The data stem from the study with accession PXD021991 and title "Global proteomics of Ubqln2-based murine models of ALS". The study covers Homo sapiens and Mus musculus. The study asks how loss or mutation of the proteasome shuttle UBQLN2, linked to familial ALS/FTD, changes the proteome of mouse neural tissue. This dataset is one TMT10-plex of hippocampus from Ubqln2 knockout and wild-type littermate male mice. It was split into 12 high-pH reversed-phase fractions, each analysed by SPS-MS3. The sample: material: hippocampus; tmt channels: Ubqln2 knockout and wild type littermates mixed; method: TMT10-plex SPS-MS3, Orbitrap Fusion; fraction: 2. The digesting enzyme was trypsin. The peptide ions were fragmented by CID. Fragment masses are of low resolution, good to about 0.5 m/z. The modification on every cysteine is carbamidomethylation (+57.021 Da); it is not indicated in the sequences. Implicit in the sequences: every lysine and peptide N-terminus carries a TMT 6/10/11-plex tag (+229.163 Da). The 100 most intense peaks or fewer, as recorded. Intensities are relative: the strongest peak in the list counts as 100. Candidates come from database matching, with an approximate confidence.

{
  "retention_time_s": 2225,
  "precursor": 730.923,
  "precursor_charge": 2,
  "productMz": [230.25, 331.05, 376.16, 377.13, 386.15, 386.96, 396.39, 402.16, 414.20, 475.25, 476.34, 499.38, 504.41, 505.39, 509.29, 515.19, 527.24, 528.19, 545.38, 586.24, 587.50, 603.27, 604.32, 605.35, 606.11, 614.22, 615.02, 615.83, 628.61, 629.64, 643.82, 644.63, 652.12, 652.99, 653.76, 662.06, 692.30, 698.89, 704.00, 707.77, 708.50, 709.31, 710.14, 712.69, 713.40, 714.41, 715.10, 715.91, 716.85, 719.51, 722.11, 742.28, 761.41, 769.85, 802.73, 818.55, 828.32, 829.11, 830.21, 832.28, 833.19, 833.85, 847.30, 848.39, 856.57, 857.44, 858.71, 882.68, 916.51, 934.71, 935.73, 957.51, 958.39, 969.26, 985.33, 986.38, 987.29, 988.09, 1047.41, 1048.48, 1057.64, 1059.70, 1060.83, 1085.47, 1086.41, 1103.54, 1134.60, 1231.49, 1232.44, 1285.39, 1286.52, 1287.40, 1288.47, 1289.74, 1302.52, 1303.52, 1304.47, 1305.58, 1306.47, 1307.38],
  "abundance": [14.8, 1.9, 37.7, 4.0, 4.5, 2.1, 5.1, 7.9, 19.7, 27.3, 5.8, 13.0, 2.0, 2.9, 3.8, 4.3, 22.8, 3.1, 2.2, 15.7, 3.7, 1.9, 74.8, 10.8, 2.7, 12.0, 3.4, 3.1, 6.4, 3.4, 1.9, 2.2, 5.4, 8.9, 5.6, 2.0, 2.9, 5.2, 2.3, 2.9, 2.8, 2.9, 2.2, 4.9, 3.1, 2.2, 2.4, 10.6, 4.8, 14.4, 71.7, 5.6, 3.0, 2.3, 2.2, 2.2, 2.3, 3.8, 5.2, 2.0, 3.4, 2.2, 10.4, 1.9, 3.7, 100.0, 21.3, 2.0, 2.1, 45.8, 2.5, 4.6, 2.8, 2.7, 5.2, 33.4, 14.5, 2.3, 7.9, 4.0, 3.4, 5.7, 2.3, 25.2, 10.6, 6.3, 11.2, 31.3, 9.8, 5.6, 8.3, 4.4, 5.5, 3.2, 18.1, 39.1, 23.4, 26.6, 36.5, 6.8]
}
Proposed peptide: PSLSQDEVK (near certain)
Mods: only the fixed ones
Formula: C58[13C]8H111N13[15N]2O21
Monoisotopic mass: 1459.8288 Da
Share of listed intensity explained: 52%
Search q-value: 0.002
Precursor neutral mass: 1459.831 Da
Peak assignments:
b6: 857.44
y3: 604.32
prec-H2O++: 722.11
y1: 376.16
b7: 986.38
y2: 475.25
b8: 1085.47
b3: 527.24
b2: 414.20
y3-H2O or a4: 586.24
b7 13C: 987.29
y4: 719.51
a3: 499.38
b4: 614.22
y8: 1134.60
y3 13C: 605.35
b8 13C: 1086.41
y5: 847.30
y2 13C: 476.34
b5: 742.28
a2: 386.15
y1 13C: 377.13
b3-H2O: 509.29
b4 13C: 615.02
b3 13C: 528.19
y6-H2O: 916.51
y5 13C: 848.39